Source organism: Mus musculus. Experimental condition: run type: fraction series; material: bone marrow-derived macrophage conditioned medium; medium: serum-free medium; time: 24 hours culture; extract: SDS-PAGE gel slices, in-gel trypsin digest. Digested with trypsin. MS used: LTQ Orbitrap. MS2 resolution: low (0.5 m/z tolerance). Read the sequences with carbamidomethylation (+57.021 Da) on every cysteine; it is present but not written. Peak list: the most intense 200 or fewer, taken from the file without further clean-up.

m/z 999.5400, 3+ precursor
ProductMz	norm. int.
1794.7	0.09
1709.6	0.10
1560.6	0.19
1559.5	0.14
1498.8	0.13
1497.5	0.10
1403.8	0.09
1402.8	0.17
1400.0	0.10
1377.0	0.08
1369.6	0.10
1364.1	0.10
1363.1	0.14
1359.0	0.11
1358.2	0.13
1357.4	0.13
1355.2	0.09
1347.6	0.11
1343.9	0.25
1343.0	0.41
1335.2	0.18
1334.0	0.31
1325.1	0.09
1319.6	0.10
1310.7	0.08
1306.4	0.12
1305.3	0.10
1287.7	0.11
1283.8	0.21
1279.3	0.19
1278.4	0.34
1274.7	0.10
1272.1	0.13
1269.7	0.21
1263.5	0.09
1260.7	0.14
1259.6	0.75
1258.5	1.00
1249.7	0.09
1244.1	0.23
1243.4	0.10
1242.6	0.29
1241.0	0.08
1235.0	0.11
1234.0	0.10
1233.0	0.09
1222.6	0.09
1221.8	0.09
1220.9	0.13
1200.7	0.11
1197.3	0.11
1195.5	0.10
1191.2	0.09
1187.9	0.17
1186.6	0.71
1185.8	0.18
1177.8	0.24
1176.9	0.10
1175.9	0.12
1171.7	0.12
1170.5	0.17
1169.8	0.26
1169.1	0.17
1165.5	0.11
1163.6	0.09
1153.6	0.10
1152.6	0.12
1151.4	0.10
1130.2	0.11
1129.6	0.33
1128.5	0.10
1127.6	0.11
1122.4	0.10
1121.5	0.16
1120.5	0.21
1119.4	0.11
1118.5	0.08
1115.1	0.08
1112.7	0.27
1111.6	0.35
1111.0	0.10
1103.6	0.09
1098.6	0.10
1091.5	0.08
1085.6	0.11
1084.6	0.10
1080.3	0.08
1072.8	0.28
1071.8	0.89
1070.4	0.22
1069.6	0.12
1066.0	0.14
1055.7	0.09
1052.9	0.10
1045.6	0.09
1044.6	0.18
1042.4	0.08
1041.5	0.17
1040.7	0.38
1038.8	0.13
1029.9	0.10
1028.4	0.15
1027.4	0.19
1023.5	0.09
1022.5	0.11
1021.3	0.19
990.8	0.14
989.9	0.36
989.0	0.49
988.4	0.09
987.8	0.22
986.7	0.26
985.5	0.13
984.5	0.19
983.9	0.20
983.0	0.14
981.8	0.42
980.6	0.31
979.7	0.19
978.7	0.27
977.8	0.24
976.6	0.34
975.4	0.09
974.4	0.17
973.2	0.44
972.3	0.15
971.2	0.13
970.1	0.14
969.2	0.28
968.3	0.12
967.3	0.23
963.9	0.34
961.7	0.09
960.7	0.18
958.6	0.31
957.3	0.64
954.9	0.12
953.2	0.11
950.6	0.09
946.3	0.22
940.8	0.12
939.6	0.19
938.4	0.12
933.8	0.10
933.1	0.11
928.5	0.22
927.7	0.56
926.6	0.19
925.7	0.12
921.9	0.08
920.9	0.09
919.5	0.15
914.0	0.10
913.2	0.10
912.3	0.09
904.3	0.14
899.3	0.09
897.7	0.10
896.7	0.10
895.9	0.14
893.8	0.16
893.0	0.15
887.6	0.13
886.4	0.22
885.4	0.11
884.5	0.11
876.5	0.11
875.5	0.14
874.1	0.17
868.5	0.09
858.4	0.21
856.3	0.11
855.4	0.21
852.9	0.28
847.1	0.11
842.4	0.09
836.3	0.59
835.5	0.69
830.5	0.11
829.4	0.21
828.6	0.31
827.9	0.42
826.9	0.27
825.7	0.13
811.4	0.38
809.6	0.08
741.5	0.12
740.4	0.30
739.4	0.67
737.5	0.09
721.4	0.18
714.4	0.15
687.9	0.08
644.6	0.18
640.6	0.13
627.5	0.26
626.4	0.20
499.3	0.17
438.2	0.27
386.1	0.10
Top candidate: GAAIEALNDGELQKAIDLFTDAIKLNPR [almost certain, 99%]
Modified residues: none
Calculated mass: 2995.5978 Da
Error: +0.1 ppm
Matched intensity: 16%
Residues whose order the peaks leave open: A3-I4, A6-L7, N8-D9, G10-E11, L12-I16, L18-T20, A22-I23, N26-R28
Identified fragments:
m/z 386.1: y3
m/z 499.3: y4
m/z 626.4: b7
m/z 627.5: y5
m/z 811.4: y7
m/z 855.4: b9 or b17²⁺
m/z 912.3: b10 or b18²⁺
m/z 926.6: y8
m/z 957.3: y26³⁺
m/z 976.6: b19-H2O²⁺
m/z 978.7: y17²⁺
m/z 980.6: y27³⁺
m/z 1071.8: y19²⁺
m/z 1129.6: y20²⁺ or b22²⁺
m/z 1185.8: b23²⁺
m/z 1249.7: b24²⁺
m/z 1278.4: y23²⁺
m/z 1287.7: y11
m/z 1306.4: b25²⁺
m/z 1343.0: y24²⁺
m/z 1402.8: y12
m/z 1403.8: y12 M+1